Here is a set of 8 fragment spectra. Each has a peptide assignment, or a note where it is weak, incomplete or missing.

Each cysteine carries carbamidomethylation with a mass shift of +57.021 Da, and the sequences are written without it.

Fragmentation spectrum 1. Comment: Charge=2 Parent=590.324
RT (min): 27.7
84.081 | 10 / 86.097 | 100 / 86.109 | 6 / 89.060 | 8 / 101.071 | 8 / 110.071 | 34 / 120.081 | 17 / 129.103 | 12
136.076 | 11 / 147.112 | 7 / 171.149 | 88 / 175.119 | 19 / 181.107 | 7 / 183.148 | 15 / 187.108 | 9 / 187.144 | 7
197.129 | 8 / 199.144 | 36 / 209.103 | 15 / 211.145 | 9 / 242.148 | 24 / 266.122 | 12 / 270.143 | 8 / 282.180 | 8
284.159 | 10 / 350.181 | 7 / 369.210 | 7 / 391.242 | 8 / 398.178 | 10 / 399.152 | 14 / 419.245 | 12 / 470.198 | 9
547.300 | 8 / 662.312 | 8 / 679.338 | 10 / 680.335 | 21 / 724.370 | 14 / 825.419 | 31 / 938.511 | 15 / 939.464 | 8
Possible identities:
#1 GAILTTM(diox)LATR	0.40
Measured neutral mass: 1178.633 Da
Fragment ions: imm. L/I (86.097) | a2 (101.071) | y1 (175.119) | b3 (242.148) | y6 (724.370) | y7 (825.419) | y8 (938.511)

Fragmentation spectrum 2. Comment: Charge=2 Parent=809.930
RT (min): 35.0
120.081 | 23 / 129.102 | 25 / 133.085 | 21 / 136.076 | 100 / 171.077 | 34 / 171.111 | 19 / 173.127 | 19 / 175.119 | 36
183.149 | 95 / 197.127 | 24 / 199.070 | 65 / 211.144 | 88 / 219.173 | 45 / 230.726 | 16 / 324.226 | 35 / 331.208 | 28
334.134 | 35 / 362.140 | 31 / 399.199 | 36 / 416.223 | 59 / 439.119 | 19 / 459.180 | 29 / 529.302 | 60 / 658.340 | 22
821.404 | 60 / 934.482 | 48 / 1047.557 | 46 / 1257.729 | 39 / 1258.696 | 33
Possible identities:
#1 (+26)-DGYPIILYEIPSGR	0.85
Modified residues: an acetaldehyde adduct on the N-terminus
Share of listed intensity explained: 77%
Bonds covered: 10 of 13
Source protein: Jouberin (Ahi1, Q8K3E5)
Measured neutral mass: 1617.845 Da
Residues the ladder does not order: D1-G2, P11-G13
Fragment ions: imm. Y (136.076) | a2 (171.077) | y1 (175.119) | int(PI-CO) (183.149) | b2 (199.070) | int(PI) (211.144) | int(PII) (324.226) | a3 (334.134) | b3 (362.140) | y4-NH3 (399.199) | y4 (416.223) | b4 (459.180) | y5 (529.302) | y6 (658.340) | y7 (821.404) | y8 (934.482) | y9 (1047.557) | y11 (1257.729)

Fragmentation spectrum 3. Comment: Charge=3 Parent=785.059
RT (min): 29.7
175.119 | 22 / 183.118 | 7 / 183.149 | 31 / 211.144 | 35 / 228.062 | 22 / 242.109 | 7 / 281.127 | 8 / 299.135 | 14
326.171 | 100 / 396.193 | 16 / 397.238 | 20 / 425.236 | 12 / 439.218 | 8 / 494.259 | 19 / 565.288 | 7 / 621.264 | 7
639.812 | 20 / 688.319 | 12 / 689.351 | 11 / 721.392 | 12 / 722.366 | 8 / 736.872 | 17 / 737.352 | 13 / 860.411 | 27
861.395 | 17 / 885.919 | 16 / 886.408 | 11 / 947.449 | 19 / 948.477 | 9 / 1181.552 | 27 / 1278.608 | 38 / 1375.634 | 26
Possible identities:
#1 (+26)-LADVSAPSGGPPPPHSPYSGPPSR	0.40
Measured neutral mass: 2352.155 Da
Fragment ions: y1 (175.119) | a2 (183.149) | b2 (211.144) | int(PSGG) (299.135) | b3 (326.171) | a4 (397.238) | b4 (425.236) | y4-NH3 (439.218) | b5-H2O (494.259) | b6-H2O (565.288) | y12++ (639.812) | y14++ (736.872) | y8 (860.411) | y18++ (885.919) | y9 (947.449) | y11 (1181.552) | y12 (1278.608)

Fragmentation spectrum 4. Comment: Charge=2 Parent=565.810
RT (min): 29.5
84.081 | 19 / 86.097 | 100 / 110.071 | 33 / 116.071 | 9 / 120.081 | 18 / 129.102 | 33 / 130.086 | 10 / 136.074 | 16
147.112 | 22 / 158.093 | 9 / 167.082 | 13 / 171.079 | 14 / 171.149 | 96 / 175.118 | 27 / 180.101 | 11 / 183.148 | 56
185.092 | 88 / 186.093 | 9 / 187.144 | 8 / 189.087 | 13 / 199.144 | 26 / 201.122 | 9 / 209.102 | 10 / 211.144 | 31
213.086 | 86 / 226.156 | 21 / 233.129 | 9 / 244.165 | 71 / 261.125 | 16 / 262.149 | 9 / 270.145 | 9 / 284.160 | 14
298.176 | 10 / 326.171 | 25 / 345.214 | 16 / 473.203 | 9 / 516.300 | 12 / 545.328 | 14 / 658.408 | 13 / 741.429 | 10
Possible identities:
#1 (+26)-DALM(ox)ISLTPK	0.85
Modified residues: an acetaldehyde adduct on the N-terminus and oxidation on M4
Share of listed intensity explained: 56%
Bonds covered: 7 of 9
Measured neutral mass: 1129.605 Da
Residues the ladder does not order: D1-A2, S6-L7
Fragment ions: imm. K-NH3 (84.081) | imm. L/I (86.097) | y1-H2O (129.102) | y1-NH3 (130.086) | y1 (147.112) | a2 (185.092) | int(IS) (201.122) | b2 (213.086) | y2-H2O (226.156) | int(LM(ox)-CO) (233.129) | y2 (244.165) | int(LM(ox)) (261.125) | a3 (298.176) | b3 (326.171) | y3 (345.214) | b4 (473.203) | y5 (545.328) | y6 (658.408)

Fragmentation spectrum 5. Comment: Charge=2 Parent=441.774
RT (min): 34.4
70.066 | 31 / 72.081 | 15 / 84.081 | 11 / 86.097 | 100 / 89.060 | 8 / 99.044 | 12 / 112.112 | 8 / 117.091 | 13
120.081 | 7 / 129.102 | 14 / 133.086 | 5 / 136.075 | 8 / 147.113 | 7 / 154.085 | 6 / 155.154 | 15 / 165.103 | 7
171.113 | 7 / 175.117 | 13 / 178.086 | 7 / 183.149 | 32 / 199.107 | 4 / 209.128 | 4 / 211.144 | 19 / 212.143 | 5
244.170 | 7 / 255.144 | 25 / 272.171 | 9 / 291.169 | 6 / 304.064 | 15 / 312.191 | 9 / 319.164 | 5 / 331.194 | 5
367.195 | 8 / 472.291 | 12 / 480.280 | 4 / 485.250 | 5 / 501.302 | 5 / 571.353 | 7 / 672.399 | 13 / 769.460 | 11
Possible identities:
#1 (+26)-AVPVSQKK	0.25
#2 LPLEAALR	0.05
Measured neutral mass: 881.533 Da
Fragment ions for the leading candidate: imm. P (70.066) | imm. V (72.081) | imm. K-NH3 (84.081) | y1-H2O (129.102) | y1 (147.113) | y4-H2O (472.291) | b5 (480.280) | y5-H2O (571.353)

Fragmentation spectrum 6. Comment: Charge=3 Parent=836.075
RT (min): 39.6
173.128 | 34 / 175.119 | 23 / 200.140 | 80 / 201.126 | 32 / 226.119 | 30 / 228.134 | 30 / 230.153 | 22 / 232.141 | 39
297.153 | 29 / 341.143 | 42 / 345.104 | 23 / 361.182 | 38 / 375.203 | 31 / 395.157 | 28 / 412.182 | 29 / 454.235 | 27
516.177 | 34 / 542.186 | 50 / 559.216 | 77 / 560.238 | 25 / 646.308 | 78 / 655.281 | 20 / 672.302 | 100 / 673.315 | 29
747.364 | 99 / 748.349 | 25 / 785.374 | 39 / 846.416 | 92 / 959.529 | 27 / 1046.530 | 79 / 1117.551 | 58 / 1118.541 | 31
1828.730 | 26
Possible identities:
#1 (+26)-QAADM(ox)ILLDDNFASIVTGVEEGR	0.90
Modified residues: an acetaldehyde adduct on the N-terminus and oxidation on M5
Share of listed intensity explained: 63%
Bonds covered: 14 of 22
Measured neutral mass: 2505.203 Da
Residues the ladder does not order: Q1-A2, L8-A13, G18-E20
Fragment ions: y1 (175.119) | b2 (226.119) | y2 (232.141) | b3 (297.153) | int(DDN) (345.104) | y3 (361.182) | b4-NH3 (395.157) | b4 (412.182) | b5-NH3 (542.186) | b5 (559.216) | y6 (646.308) | b6-NH3 (655.281) | b6 (672.302) | y7 (747.364) | b7 (785.374) | y8 (846.416) | y9 (959.529) | y10 (1046.530)

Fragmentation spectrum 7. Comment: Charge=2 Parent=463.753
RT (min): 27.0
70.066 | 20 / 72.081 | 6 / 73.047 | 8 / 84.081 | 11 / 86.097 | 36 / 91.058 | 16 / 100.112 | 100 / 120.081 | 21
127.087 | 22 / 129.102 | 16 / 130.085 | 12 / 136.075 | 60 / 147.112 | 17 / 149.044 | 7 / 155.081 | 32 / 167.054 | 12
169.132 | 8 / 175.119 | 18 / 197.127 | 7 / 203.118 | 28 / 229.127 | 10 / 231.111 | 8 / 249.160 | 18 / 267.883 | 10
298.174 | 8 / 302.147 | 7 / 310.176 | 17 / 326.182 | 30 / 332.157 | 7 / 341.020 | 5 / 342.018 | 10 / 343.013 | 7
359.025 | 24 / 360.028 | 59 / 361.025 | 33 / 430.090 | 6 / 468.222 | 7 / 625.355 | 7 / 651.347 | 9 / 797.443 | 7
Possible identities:
#1 (+26)-AGFTTIYK	0.85
Modified residues: an acetaldehyde adduct on the N-terminus
Share of listed intensity explained: 37%
Bonds covered: 4 of 7
Source protein: Leucine-rich glioma-inactivated protein 1 (Lgi1, Q9JIA1)
Measured neutral mass: 925.491 Da
Residues the ladder does not order: A1-G2, T4-I6
Fragment ions: a1 (70.066) | imm. K-NH3 (84.081) | imm. L/I (86.097) | imm. F (120.081) | a2 (127.087) | y1-H2O (129.102) | y1-NH3 (130.085) | imm. Y (136.075) | y1 (147.112) | b2 (155.081) | b3 (302.147) | y2 (310.176) | y5 (625.355)

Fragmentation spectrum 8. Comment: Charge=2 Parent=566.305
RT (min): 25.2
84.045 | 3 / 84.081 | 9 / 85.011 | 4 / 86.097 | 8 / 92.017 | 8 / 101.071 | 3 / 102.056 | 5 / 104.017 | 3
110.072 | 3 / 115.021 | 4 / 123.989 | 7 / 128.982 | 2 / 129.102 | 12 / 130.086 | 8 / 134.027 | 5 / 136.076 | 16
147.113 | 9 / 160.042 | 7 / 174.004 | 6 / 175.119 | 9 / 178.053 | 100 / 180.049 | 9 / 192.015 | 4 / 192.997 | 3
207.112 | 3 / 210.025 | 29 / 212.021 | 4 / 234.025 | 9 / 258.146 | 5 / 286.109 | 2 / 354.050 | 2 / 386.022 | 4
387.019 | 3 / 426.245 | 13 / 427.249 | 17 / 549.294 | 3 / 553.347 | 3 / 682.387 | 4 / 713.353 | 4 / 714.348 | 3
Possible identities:
#1 (+26)-RATVVESSEK	0.35
Measured neutral mass: 1130.595 Da
Fragment ions: imm. E-H2O (84.045) | imm. K-NH3 (84.081) | imm. E (102.056) | y1-H2O (129.102) | y1-NH3 (130.086) | y1 (147.113) | y2-H2O (258.146) | b5 (553.347) | b6 (682.387)

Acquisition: Sample origin: Mus musculus. Cleaved with trypsin. MS2 spectra: HCD, acquired on LTQ Orbitrap Velos.